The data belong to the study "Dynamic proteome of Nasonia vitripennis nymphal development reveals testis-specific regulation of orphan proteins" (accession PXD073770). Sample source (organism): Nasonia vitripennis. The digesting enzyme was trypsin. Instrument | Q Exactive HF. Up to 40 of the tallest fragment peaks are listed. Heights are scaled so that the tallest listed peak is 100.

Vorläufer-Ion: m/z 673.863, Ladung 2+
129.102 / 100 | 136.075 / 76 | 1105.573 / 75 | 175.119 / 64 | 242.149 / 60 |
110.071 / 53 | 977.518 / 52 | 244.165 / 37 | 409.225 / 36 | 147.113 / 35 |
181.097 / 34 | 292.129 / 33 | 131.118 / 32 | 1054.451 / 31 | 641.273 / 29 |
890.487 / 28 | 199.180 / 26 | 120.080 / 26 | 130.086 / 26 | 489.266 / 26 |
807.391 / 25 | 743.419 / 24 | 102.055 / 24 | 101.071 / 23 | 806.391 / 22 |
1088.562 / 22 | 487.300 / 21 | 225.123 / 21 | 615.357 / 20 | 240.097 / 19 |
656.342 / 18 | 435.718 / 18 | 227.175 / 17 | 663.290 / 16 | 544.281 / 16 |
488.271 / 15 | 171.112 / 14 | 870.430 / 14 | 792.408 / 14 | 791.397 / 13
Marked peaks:
175.119: y1 +R
487.300: y4 +AQI
615.357: y5 +Q
743.419: y6 +Q
890.487: y7 +F
977.518: y8 +S
489.266: y8++
1105.573: y9 +Q
242.149: b2 +LQ
1088.562: y9-NH3
544.281: y9-H2O++
225.123: b2-NH3
101.071: Imm-Q
120.080: Imm-F
Peptide candidates:
  LQQSFQQAQIR - 0.99
Modified residues: none | Chemical formula: C58H95N19O18 | Calculated mass: 1345.7102 Da | Cleavages seen: 7 of 10 | Protein's organism: Nasonia vitripennis | Order taken from the database: L1-Q2, A8-I10